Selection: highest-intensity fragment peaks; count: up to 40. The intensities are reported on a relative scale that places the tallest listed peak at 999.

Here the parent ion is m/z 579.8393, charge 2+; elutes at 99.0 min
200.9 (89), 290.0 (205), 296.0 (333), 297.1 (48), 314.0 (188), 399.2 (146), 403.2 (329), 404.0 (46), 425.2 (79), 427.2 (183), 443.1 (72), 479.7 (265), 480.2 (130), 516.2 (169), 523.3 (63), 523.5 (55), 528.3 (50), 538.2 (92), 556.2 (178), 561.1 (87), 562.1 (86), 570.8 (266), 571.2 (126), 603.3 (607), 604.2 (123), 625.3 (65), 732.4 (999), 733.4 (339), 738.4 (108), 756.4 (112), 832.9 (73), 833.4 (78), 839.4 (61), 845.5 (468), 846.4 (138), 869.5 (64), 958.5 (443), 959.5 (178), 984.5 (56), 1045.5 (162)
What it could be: {"ISLLESLLDR": 0.99}
Mods: none | Formula: C51H91N13O17 | Intensity explained: 88% | Cleavages seen: 9 of 9 | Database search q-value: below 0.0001 | Residues the ladder does not order: none
Annotated peaks: 200.9 (b2), 290.0 (y2), 296.0 (b3-H2O), 314.0 (b3), 399.2 (a4), 403.2 (y3), 404.0 (y3 isotope), 427.2 (b4), 479.7 (y8++), 516.2 (y4), 523.3 (y9++), 528.3 (a5), 538.2 (b5-H2O), 556.2 (b5), 570.8 (prec-H2O++), 603.3 (y5), 604.2 (y5 isotope), 625.3 (b6-H2O), 732.4 (y6), 733.4 (y6 isotope), 738.4 (b7-H2O), 756.4 (b7), 845.5 (y7), 846.4 (y7 isotope), 869.5 (b8), 958.5 (y8), 959.5 (y8 isotope), 984.5 (b9), 1045.5 (y9)

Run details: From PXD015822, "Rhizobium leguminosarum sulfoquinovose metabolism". Taxonomy: Rhizobium cf. leguminosarum. Experimental condition: material: whole cell lysate; treatment: sulfoquinovose. The peptides result from digestion with trypsin. MS2 spectra: CID, acquired on LTQ Orbitrap Elite. Fragments were measured at unit resolution, so match them within 0.5 m/z.